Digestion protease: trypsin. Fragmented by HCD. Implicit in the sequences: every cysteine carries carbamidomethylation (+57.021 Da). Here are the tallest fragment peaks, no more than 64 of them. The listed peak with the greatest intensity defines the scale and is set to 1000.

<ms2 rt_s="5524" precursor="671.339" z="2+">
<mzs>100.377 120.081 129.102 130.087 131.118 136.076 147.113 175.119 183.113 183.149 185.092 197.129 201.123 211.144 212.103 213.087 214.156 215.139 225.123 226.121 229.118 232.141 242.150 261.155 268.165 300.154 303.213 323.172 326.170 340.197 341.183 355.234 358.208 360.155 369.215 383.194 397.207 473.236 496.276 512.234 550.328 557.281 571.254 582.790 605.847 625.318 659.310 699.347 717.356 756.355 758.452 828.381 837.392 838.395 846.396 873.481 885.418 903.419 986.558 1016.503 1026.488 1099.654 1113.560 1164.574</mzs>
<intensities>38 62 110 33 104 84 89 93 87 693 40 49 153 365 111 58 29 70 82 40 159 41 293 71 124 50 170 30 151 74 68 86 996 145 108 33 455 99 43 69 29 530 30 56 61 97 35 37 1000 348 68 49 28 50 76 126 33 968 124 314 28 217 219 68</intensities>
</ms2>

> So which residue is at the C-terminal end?
K (lysine).

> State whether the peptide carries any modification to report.
No reportable modification.

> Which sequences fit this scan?
LDPLGEPFDPNK (99%)

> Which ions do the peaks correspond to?
120.08: imm. F, 129.10: y1-H2O, 130.09: y1-NH3, 147.11: y1, 183.15: PL-CO internal, 185.09: DP-CO internal, 201.12: a2, 211.14: PL internal, 212.10: PN internal, 213.09: DP internal, 229.12: b2, 261.16: y2, 268.17: PLG internal, 300.15: LGE internal, 326.17: b3, 340.20: y3-H2O, 341.18: y3-NH3, 358.21: y3, 360.16: PFD internal, 383.19: DPLG internal, 397.21: PLGE internal, 473.24: y4, 496.28: b5, 557.28: y10(2+), 571.25: PFDPN internal, 625.32: b6, 699.35: y6-H2O, 717.36: y6, 828.38: y7-H2O, 846.40: y7, 885.42: y8-H2O, 903.42: y8, 1016.50: y9, 1113.56: y10